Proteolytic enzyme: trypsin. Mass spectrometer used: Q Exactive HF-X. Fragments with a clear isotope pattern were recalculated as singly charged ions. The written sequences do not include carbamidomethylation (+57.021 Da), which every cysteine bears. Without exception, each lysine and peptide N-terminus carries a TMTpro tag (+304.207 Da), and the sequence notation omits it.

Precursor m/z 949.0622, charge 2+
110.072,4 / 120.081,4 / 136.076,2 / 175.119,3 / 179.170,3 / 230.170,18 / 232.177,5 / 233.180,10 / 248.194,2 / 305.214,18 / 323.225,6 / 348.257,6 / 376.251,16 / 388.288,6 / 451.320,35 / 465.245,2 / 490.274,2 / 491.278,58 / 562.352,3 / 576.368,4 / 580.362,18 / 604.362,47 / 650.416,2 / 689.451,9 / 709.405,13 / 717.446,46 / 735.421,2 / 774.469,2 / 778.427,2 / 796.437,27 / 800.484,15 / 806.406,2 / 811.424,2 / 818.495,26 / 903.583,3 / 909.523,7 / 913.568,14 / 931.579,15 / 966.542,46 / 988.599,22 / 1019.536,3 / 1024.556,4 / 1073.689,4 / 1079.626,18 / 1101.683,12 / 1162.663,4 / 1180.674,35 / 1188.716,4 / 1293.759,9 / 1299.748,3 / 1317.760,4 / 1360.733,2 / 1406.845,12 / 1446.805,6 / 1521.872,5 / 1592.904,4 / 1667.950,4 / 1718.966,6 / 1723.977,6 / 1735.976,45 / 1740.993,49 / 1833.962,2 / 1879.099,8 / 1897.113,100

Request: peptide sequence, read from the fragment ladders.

Given a precursor m/z of 949.0622 and a charge of 2+, the neutral mass equals 1896.110 Da.

y series from the C-terminal end, starting value H2O + H+ (19.018):
y1 451.320: +432.302 = K(+304.21)
y2 580.362: +129.042 = E
y3 709.405: +129.043 = E
y4 796.437: +87.032 = S
y5 909.523: +113.086 = L/I
y6 966.542: +57.019 = G
y7 1079.626: +113.084 = L/I
y8 1180.674: +101.048 = T
y9 1293.759: +113.085 = L/I
y10 1406.845: +113.086 = L/I
y11 1521.872: +115.027 = D
MH+ - last y ion: 375.25 = A with the terminal +304.21

From a start of one proton (1.007), the b ions read from the N-terminal end:
b1 376.251: +375.244 = A with the terminal +304.21
b2 491.278: +115.027 = D
b3 604.362: +113.084 = L/I
b4 717.446: +113.084 = L/I
b5 818.495: +101.049 = T
b6 931.579: +113.084 = L/I
b7 988.599: +57.020 = G
b8 1101.683: +113.084 = L/I
b9 1188.716: +87.033 = S
b10 1317.760: +129.044 = E
b11 1446.805: +129.045 = E
MH+ less water exceeds the last b ion by 432.30, corresponding to K(+304.21)

The match is ADLITLGLSEEK (calculated mass 1896.106 Da). Caveat: nothing in these steps tells L from I.

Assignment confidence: 0.99
Fragment annotation:
- 305.214: whole tag
- 348.257: a1
- 376.251: b1
- 451.320: y1
- 491.278: b2
- 562.352: y2-H2O
- 576.368: a3
- 580.362: y2
- 604.362: b3
- 689.451: a4
- 709.405: y3
- 717.446: b4
- 778.427: y4-H2O
- 796.437: y4
- 800.484: b5-H2O
- 818.495: b5
- 903.583: a6
- 909.523: y5
- 913.568: b6-H2O
- 931.579: b6
- 966.542: y6
- 988.599: b7
- 1073.689: a8
- 1079.626: y7
- 1101.683: b8
- 1162.663: y8-H2O
- 1180.674: y8
- 1188.716: b9
- 1293.759: y9
- 1299.748: b10-H2O
- 1317.760: b10
- 1406.845: y10
- 1446.805: b11
- 1521.872: y11
- 1897.113: parent